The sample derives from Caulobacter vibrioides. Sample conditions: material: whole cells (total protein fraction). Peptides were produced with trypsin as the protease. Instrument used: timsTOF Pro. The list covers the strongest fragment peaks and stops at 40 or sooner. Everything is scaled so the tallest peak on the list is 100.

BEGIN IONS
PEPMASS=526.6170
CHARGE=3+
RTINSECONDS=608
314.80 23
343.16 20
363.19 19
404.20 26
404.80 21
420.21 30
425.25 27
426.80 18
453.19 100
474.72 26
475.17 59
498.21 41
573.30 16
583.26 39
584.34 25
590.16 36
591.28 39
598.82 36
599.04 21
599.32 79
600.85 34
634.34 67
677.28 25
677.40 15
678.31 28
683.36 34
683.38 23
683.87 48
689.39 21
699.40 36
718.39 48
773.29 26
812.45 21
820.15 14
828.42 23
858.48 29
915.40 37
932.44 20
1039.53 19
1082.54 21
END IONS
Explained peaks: 598.82: y11(2+), 634.34: y12(2+), 699.40: y6, 718.39: y14(2+), 828.42: y7, 1082.54: y10-NH3
ID: AAAPAPTAVEAERPAR, fairly confident
Molecular formula: C67H112N22O22; Mass error: -1.9 ppm; Cleavages seen: 5 of 15; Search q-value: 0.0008; Species: Caulobacter vibrioides; Precursor neutral mass: 1576.829 Da